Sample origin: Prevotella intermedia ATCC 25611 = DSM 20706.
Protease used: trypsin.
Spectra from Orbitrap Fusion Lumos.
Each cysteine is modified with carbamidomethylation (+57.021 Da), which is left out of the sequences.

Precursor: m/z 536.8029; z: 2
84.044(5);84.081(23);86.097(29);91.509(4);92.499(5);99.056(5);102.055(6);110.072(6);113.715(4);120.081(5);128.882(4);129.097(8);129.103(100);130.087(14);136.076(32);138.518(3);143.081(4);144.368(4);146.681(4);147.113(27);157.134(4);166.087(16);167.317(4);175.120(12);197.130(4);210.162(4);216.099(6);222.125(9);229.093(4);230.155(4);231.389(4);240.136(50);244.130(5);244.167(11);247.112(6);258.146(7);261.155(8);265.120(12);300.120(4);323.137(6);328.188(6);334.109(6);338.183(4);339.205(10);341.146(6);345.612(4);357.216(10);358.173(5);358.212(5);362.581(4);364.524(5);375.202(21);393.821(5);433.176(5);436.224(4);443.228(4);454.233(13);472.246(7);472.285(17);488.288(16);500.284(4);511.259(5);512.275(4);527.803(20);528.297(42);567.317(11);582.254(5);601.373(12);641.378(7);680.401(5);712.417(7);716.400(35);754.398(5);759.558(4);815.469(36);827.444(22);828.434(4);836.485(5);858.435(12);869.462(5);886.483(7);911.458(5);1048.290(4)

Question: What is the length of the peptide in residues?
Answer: 9 residues.

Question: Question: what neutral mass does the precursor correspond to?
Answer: 1071.591 Da [(m/z − 1.00728) × 2].

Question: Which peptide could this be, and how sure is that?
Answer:
#1 EKVDLINNK: 0.99

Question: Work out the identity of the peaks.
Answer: 84.044 immonium E-H2O | 84.081 immonium K-NH3 | 86.097 immonium L/I | 102.055 a1 | 129.103 y1-H2O | 130.087 y1-NH3 | 147.113 y1 | 229.093 int NN | 230.155 a2 | 240.136 b2-H2O | 244.130 y2-NH3 | 258.146 b2 | 261.155 y2 | 328.188 int VDL | 339.205 b3-H2O | 357.216 b3 | 358.173 y3-NH3 | 375.202 y3 | 454.233 b4-H2O | 472.246 b4 | 472.285 y8++ | 488.288 y4 | 527.803 parent-H2O++ | 528.297 parent-NH3++ | 567.317 b5-H2O | 601.373 y5 | 680.401 b6-H2O | 716.400 y6 | 815.469 y7
Probable co-eluting peptide: VM[Oxidation]DAIPQQR (2+, m/z 537.27): 175.120 y1 | 247.112 b2 | 433.176 b4 | 641.378 y5 | 712.417 y6 | 827.444 y7